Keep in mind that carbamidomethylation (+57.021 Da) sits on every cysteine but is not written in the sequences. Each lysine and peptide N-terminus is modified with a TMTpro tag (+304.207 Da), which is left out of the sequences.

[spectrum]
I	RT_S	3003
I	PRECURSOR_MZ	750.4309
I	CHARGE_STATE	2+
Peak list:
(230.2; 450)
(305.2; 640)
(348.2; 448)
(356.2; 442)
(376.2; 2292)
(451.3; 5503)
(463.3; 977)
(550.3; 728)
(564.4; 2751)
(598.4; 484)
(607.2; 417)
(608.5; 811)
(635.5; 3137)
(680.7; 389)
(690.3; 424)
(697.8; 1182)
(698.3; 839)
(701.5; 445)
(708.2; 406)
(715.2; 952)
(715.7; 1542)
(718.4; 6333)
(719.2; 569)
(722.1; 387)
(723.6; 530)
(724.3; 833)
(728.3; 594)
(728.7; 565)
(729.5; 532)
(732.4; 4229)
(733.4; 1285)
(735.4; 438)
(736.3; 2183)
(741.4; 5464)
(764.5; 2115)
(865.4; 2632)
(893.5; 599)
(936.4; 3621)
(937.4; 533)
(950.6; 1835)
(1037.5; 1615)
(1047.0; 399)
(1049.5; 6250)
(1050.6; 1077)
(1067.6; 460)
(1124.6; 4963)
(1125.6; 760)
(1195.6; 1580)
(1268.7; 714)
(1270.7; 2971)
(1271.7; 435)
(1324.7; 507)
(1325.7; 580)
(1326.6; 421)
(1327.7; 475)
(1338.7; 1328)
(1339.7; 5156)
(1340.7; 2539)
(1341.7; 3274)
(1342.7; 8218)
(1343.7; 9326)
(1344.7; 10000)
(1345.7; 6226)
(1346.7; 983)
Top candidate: ASSGEEALK, almost certain, 99%
Share of listed intensity explained: 43% | Cleavages seen: 8 of 8 | Measured neutral mass: 1498.847 Da | Residues whose order the peaks leave open: none
Matched peaks:
718.4,b5-H2O+
1049.5,b8+
451.3,y1+
741.4,precursor-H2O++
1124.6,y8+
936.4,b7+
635.5,y3+
564.4,y2+
865.4,b6+
376.2,b1+
736.3,b5+
764.5,y4+
950.6,y6+
1037.5,y7+
1050.6,b8+ isotope
463.3,b2+
1125.6,y8+ isotope
550.3,b3+
893.5,y5+
937.4,b7+ isotope
348.2,a1+
607.2,b4+

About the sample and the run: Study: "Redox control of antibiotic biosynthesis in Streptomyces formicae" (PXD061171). The sample material stems from Streptomyces formicae. Sample conditions: material: whole-cell biomass; medium: SFM agar; time: 5 days growth. Cleavage enzyme: trypsin. MS/MS on Orbitrap Eclipse, fragmentation by CID. Low-resolution MS/MS; allow 0.5 m/z on fragment masses.